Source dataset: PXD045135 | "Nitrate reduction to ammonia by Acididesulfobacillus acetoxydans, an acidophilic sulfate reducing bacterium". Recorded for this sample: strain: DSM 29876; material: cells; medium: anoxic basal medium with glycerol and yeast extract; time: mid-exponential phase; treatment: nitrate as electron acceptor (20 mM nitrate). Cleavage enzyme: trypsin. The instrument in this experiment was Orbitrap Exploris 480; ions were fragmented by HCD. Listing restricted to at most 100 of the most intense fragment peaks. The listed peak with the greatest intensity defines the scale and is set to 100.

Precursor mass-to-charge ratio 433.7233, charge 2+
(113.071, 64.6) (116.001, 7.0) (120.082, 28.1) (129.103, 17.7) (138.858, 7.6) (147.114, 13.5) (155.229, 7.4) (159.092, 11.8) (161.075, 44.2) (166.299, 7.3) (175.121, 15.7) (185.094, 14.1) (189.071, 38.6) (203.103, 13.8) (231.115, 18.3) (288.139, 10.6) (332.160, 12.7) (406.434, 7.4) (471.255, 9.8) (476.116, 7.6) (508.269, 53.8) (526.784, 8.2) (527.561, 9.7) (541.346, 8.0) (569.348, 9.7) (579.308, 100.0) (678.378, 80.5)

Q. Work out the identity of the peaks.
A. {"175.121": "y1 +R", "508.269": "y3 +WF", "579.308": "y4 +A", "678.378": "y5 +V", "189.071": "b2 +GM", "288.139": "b3 +V", "161.075": "a2", "120.082": "F immonium", "159.092": "W immonium"}

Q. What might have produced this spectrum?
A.
1) GMVAWFR	confident, 98%